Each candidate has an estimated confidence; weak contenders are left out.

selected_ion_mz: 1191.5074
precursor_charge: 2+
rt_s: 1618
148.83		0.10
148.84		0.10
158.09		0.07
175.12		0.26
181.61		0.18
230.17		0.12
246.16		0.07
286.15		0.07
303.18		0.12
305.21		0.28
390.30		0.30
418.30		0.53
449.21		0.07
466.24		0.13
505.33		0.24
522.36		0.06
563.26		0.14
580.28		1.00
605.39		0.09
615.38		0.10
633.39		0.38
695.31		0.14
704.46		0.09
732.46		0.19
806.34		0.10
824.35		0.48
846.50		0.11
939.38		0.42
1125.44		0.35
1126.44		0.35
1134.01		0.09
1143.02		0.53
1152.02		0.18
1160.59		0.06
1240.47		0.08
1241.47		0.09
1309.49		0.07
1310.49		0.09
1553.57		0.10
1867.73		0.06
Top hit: (+304.21)-LSQVNES(+79.97)DADDEDNYGAR
Posterior probability: 99%
Could also be: none
Mods: a TMTpro tag on the N-terminus and phosphorylation on S7
Calculated mass: 2380.9981 Da
Explained intensity: 80%
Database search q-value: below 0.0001
Source protein: Protocadherin Fat 4 (FAT4, Q6V0I7)
Protein positions: 4870-4887
Species: Homo sapiens
Measured neutral mass: 2381.000 Da
Residues whose order the peaks leave open: E6-S7, A9-D10
Annotation:
m/z 580.28: y5
m/z 418.30: b1
m/z 824.35: y7
m/z 939.38: y8
m/z 633.39: b3
m/z 1126.44: y10 M+1
m/z 1125.44: y10
m/z 390.30: a1
m/z 305.21: intact tag
m/z 175.12: y1
m/z 505.33: b2
m/z 732.46: b4
m/z 563.26: y5-17
m/z 695.31: y6
m/z 466.24: y4
m/z 303.18: y3
m/z 846.50: b5
m/z 615.38: b3-18
m/z 806.34: y7-18
m/z 605.39: a3
m/z 1310.49: y12-98 M+1
m/z 1241.47: y11 M+1
m/z 704.46: a4
m/z 1240.47: y11
m/z 286.15: y3-17
m/z 1309.49: y12-98
m/z 158.09: y1-17
m/z 246.16: y2
m/z 449.21: y4-17

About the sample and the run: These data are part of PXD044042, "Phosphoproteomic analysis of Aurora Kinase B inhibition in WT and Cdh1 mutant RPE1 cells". Taxon: Homo sapiens. Sample details: strain: RPE1; material: cells; tmt mix: wild type and Cdh1 mutant, barasertib and untreated. The peptides come from proteins digested with trypsin. Tandem mass spectra were obtained on Orbitrap Eclipse by means of HCD fragmentation.